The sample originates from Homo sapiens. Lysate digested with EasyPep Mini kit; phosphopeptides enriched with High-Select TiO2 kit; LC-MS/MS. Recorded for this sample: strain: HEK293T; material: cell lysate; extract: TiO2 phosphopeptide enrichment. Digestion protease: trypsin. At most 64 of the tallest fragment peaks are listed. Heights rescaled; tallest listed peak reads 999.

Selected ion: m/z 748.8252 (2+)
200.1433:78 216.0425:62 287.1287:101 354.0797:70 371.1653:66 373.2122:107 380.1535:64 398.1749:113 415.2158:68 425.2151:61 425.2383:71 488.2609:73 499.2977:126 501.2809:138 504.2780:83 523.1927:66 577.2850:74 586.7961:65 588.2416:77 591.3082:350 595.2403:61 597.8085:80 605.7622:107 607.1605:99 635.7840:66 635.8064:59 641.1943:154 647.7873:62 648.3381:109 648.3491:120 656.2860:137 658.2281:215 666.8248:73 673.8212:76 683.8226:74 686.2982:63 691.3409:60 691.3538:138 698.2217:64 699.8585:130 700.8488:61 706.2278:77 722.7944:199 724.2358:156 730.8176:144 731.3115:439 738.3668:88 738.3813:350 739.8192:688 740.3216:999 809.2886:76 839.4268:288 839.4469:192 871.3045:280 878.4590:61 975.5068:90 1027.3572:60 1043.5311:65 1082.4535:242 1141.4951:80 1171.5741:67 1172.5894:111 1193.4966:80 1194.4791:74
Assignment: QGTQY[+79.9663]TFSSIER
Estimated probability: 99%
Modifications: phosphorylation on Y5 | Precursor error: +0.9 ppm | Explained intensity: 43% | Backbone bonds with an ion: 8 of 11 | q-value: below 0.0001 | From protein: FACT complex subunit SSRP1 (SSRP1, Q08945) | Position in protein: 397-408
Assignments:
- 504.2780: y4
- 591.3082: y5
- 738.3813: y6
- 839.4268: y7
- 1082.4535: y8
- 605.7622: y9²⁺
- 656.2860: y10²⁺
- 658.2281: b5
- 1193.4966: b10
- 641.1943: b5-NH3
- 739.8192: precursor-H2O²⁺
- 740.3216: precursor-NH3²⁺
- 216.0425: immonium Y(ph)